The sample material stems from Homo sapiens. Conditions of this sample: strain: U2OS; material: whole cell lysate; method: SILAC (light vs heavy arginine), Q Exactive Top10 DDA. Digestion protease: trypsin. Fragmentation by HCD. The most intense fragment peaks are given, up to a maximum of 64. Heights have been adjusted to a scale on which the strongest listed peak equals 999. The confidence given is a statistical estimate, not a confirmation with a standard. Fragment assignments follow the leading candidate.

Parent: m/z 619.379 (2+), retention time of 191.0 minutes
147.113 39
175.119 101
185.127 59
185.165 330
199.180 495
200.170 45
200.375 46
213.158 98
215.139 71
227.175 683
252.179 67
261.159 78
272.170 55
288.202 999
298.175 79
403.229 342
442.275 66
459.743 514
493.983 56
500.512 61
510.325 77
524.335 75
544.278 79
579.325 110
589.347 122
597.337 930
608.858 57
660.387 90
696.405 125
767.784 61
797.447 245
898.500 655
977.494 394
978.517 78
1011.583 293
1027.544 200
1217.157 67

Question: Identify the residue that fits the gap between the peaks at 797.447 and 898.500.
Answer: The residue matching the gap of 101.053 is threonine (T), residue mass 101.048.

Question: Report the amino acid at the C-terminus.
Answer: That is arginine (R).

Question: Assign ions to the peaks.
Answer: 175.12: y1+, 288.20: y2+, 403.23: y3+, 597.34: y5+, 696.41: y6+, 797.45: y7+, 898.50: y8+, 1011.58: y9+, 227.18: b2+, 199.18: a2+, 215.14: int(IT), 298.18: int(TVP)

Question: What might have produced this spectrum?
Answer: ILITTVPPN(+0.98)LR
Assignment confidence: very high, 99%